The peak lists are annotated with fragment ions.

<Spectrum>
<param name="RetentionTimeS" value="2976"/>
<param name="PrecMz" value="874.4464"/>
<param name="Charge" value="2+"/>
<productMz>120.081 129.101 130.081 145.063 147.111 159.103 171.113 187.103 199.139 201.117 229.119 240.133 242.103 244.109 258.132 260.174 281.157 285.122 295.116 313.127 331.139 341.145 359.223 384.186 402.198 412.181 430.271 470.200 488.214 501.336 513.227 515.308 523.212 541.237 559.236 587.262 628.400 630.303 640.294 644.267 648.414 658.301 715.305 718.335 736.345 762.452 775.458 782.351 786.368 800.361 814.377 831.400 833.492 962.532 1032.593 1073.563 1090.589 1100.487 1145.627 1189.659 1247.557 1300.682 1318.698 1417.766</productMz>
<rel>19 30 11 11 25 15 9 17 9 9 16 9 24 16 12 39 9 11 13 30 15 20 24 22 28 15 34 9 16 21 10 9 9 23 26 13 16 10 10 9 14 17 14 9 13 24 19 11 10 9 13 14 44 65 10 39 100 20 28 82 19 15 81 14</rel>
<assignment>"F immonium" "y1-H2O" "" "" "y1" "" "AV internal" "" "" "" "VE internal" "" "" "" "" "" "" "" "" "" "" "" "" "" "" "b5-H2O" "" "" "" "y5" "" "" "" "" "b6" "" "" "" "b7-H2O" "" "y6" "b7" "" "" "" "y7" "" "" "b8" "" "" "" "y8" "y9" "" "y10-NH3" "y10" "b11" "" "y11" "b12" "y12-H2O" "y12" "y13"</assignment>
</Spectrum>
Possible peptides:
1. AN[Deamidated]GSVEVQEANFAAVLK	highly likely
Modifications: deamidation on N2; Elemental formula: C76H122N20O27; Theoretical neutral mass: 1746.8788 Da; Matched intensity: 53%; Measured neutral mass: 1746.878 Da; Residues the ladder does not order: A1-S4, A13-L16

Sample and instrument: Enzyme used for proteolysis: trypsin.